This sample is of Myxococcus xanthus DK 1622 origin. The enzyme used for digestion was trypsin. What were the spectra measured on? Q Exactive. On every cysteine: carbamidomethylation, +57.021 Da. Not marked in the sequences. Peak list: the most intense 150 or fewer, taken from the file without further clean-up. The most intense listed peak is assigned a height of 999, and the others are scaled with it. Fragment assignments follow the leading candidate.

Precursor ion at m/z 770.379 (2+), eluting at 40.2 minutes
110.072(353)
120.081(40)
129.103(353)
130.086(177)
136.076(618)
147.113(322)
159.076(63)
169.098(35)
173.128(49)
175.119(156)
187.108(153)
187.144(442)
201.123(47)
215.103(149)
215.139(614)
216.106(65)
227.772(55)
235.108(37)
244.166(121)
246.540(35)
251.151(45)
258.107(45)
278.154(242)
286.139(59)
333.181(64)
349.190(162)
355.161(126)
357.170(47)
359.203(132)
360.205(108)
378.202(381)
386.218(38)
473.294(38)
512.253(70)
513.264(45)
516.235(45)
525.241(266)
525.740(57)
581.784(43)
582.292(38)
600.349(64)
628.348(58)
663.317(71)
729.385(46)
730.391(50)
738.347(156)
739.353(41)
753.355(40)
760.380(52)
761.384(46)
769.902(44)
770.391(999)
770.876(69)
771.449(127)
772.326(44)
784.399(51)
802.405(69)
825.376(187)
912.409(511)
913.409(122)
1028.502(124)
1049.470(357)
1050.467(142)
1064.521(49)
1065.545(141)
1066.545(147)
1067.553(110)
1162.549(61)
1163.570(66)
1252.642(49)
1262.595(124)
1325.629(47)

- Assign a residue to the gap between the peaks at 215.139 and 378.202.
  Gap 163.063: tyrosine (Y), residue mass 163.063.

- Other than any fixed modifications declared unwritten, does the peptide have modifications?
  Modifications to report: none.

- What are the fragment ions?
  136.076 is Imm-Y | 215.139 is b2 | 912.409 is y8 | 187.144 is a2 | 378.202 is b3 | 1049.470 is y9 | 129.103 is y1-H2O | 110.072 is Imm-H | 147.113 is y1 | 525.241 is y9 2+ | 278.154 is y2 | 825.376 is y7 | 130.086 is y1-NH3 | 349.190 is y3 | 738.347 is y6 | 1050.467 is y9 isotope | 1262.595 is b11 | 1028.502 is b9 | 913.409 is y8 isotope | 663.317 is y11 2+ | 512.253 is y4 | 802.405 is b7 | 600.349 is a5 | 1162.549 is y10 | 628.348 is b5 | 525.740 is y9 2+ isotope | 784.399 is b7-H2O | 1325.629 is y11 | 251.151 is internal-LH | 516.235 is y9-H2O 2+ | 581.784 is y10 2+ | 739.353 is y6 isotope | 235.108 is internal-YA

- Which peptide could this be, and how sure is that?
  TLYLHSSPEYAMK
Confidence in the match: very high

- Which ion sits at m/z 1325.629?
  The ion y11 gives the peak at m/z 1325.629; it corresponds to the last 11 residues (YLHSSPEYAMK), charge 1+.

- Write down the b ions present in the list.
  b2, b3, b5, b7, b9 and b11.

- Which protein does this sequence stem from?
  Lysyl-tRNA synthetase-related protein GenX (MXAN_5579, Q1D0V5), residues 77 to 89.